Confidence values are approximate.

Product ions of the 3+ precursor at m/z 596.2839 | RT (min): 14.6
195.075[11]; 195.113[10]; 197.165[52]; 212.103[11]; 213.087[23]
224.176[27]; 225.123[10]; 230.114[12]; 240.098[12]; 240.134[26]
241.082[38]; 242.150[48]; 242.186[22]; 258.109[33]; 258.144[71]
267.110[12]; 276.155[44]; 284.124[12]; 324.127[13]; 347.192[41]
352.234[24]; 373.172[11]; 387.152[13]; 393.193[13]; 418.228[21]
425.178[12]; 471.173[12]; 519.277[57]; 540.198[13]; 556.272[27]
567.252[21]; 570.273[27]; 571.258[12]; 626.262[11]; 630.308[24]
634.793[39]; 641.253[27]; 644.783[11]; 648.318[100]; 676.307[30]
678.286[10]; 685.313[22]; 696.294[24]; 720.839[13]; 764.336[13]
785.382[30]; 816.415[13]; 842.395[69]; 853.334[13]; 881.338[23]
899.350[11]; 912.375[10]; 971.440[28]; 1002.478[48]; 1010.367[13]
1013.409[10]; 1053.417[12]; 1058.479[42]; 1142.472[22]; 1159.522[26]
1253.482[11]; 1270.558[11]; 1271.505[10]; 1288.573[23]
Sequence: KLQEETSEGHETAAEK
Match probability: 0.90
Runners-up: -
Theoretical neutral mass: 1785.8381 Da
Error: -4.6 ppm
Taxon: Leishmania mexicana
Peaks accounted for: 224.176 b2-18 | 230.114 QE-28 internal | 240.098 QE-18 internal | 242.150 LQ internal | 242.186 b2 | 258.109 QE internal | 258.144 y2-18 | 267.110 HE internal | 276.155 y2 | 324.127 EGH internal | 347.192 y3 | 352.234 b3-18 | 373.172 ETAA internal | 387.152 QEE internal | 393.193 y7^2+ | 418.228 y4 | 425.178 GHET internal | 519.277 y5 | 570.273 b10^2+ | 571.258 y11-18^2+ | 630.308 y6-18 | 634.793 b11^2+ | 644.783 y12^2+ | 648.318 y6 | 676.307 b12-18^2+ | 685.313 b12^2+ | 720.839 b13^2+ | 764.336 y14-18^2+ | 785.382 y7 | 816.415 b7 | 842.395 y8 | 971.440 y9 | 1002.478 b9 | 1058.479 y10 | 1159.522 y11 | 1270.558 y12-18 | 1288.573 y12

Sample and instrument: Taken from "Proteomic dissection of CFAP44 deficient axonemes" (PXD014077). Species of origin: Leishmania mexicana MHOM/GT/2001/U1103. Sample conditions: strain: MHOM/GT/2001/U1103 Cas9 T7; material: flagellar skeletons (axonemes) of promastigotes; genotype: parental (Cas9 T7); extract: detergent- and salt-insoluble flagellar skeleton fraction. Digestion: trypsin. Measured on Q Exactive (HCD).